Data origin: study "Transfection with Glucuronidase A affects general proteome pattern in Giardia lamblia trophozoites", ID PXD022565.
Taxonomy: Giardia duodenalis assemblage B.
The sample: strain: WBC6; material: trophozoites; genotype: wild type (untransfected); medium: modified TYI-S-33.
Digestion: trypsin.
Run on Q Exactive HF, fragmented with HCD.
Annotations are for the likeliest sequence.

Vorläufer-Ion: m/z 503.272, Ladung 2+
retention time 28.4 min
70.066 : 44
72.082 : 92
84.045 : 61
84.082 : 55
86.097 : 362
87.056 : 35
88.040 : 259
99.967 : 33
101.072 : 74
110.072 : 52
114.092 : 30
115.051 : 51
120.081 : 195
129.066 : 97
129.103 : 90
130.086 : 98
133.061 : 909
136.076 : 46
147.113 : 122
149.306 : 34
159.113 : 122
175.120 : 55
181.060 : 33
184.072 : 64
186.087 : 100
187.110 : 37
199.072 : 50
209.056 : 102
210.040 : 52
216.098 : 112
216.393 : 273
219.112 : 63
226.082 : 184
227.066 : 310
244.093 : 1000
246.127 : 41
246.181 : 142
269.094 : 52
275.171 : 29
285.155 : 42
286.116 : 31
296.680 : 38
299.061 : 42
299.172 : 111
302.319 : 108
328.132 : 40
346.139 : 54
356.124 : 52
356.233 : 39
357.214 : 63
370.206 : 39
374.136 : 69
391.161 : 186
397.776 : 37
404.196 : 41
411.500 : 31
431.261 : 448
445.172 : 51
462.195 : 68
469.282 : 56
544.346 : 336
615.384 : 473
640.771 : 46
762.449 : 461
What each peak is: 72.08 imm V, 84.05 imm Q-NH3, 84.08 imm K-NH3, 86.10 imm L/I, 88.04 a_1, 101.07 imm Q, 120.08 imm F, 129.10 y_1-H2O, 130.09 y_1-NH3, 147.11 y_1, 186.09 int GQ, 216.10 a_2, 219.11 int FA, 226.08 b_2-H2O, 227.07 b_2-NH3, 244.09 b_2, 246.18 y_2, 285.16 int GQV, 299.17 int IGQ, 357.21 y_3-NH3, 370.21 int AIGQ, 374.14 b_3-NH3, 391.16 b_3, 431.26 y_4, 445.17 b_4-NH3, 462.20 b_4, 544.35 y_5, 615.38 y_6, 762.45 y_7
Interpretation: DQFAIGQVK - 0.99
Modifications: none; Calculated mass: 1004.5291 Da; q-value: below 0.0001; Protein match: SSU ribosomal protein S15P/S13 (QR46_1301, A0A132NXC2); Position in protein: 56-64; Measured neutral mass: 1004.529 Da; Residues whose order the peaks leave open: D1-Q2, G6-Q7